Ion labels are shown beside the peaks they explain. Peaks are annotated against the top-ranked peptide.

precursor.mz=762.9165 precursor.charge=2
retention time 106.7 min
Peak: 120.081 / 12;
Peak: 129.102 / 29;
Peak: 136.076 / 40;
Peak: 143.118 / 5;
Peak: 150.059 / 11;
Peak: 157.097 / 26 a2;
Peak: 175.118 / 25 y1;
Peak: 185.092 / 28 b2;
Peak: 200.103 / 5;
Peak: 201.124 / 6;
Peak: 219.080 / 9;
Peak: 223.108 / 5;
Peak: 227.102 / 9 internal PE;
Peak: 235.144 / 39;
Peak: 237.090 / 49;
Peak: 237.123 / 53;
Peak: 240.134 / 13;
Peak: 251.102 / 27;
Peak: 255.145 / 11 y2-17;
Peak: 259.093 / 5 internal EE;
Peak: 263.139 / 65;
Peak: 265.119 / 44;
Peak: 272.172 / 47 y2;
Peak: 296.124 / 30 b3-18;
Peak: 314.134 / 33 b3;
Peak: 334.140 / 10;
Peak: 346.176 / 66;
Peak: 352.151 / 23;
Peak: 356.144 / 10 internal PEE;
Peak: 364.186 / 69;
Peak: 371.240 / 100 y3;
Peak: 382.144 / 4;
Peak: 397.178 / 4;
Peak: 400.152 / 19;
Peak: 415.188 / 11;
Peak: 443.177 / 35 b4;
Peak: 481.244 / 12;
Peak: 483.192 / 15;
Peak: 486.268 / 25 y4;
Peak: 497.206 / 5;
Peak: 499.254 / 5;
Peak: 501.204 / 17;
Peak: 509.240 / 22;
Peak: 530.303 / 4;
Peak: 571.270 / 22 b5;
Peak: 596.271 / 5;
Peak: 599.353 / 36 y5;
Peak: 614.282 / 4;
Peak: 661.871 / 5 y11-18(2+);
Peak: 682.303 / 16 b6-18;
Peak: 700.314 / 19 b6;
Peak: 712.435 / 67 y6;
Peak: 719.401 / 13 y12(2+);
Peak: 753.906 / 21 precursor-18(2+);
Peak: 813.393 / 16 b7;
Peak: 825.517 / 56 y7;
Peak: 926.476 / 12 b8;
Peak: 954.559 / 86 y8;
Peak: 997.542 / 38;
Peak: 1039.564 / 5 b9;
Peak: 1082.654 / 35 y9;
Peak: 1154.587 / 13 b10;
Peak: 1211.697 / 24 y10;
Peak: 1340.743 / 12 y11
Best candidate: SPEEKEIIIDVPR (almost certain, 99%)
Molecular formula: C67H113N17O23
Monoisotopic mass: 1523.8195 Da
Bonds covered: 12 of 12
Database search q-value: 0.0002
Measured neutral mass: 1523.818 Da
Residues whose order the peaks leave open: none

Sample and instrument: The sample was sourced from Phormidium sp. OSCR. Recorded for this sample: material: cell pellet; treatment: 13C-bicarbonate (2% 13C); setting: stirred photobioreactor, 16:8 h light:dark. Peptides were generated by digestion with trypsin. Setup: Q Exactive, HCD.